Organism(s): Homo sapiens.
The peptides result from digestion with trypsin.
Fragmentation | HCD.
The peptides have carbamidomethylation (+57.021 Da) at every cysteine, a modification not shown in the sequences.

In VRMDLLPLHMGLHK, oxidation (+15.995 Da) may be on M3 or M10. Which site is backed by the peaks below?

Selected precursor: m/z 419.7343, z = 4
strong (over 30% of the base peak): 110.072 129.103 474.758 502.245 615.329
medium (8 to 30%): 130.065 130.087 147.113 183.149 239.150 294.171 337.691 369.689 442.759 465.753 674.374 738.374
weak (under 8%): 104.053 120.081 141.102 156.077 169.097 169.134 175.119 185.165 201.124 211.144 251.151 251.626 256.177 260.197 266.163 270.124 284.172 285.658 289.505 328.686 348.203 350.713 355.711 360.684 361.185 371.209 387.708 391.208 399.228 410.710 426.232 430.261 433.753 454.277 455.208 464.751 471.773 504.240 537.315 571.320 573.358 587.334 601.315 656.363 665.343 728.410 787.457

What is seen for y8(2+) at 474.758, b4 at 502.245 and b5 at 615.329 fits M10 and does not fit M3. The site is M10, and the peptide is written VRMDLLPLHM[+15.9949]GLHK.

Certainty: confident, 99%
Peaks accounted for:
| m/z | ion |
|---|---|
| 104.053 | immonium M |
| 110.072 | immonium H |
| 129.103 | y1-H2O |
| 130.087 | y1-NH3 |
| 147.113 | y1 |
| 183.149 | internal LP-CO |
| 211.144 | internal LP |
| 239.150 | b2-NH3 |
| 251.151 | internal LH |
| 251.626 | b4(2+) |
| 256.177 | b2 |
| 266.163 | y2-H2O |
| 284.172 | y2 |
| 337.691 | y6-CH4SO(2+) |
| 348.203 | internal PLH |
| 369.689 | y6(2+) |
| 426.232 | y7(2+) |
| 442.759 | y8-CH4SO(2+) |
| 454.277 | y4 |
| 455.208 | internal LHM[+15.9949]G |
| 474.758 | y8(2+) |
| 502.245 | b4 |
| 537.315 | y5-CH4SO |
| 587.334 | a5 |
| 601.315 | y5 |
| 615.329 | b5 |
| 665.343 | internal PLHM[+15.9949]GL |
| 674.374 | y6-CH4SO |
| 728.410 | b6 |
| 738.374 | y6 |
| 787.457 | y7-CH4SO |